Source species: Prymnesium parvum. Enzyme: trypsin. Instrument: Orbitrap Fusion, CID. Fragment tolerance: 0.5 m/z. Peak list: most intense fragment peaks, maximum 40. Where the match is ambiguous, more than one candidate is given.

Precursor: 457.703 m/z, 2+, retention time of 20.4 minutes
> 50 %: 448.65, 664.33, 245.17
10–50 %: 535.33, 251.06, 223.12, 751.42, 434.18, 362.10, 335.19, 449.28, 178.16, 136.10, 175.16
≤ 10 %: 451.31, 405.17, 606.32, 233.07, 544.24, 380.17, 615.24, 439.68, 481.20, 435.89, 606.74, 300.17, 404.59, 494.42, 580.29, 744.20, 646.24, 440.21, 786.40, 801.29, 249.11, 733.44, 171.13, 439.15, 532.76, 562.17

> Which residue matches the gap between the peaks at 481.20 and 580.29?
A difference of 99.09 is observed; it matches valine (V), residue mass 99.07.

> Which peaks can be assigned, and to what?
175.16 y1; 335.19 y2; 434.18 y3; 535.33 y4; 664.33 y5; 751.42 y6; 251.06 b2; 380.17 b3; 481.20 b4; 580.29 b5; 646.24 y5-18; 733.44 y6-18; 233.07 b2-18; 362.10 b3-18; 562.17 b5-18; 223.12 a2; 448.65 parent-18(2+)

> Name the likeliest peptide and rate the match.
YSETVC(+57.02)R
Reliability: 0.99
Other possibilities: none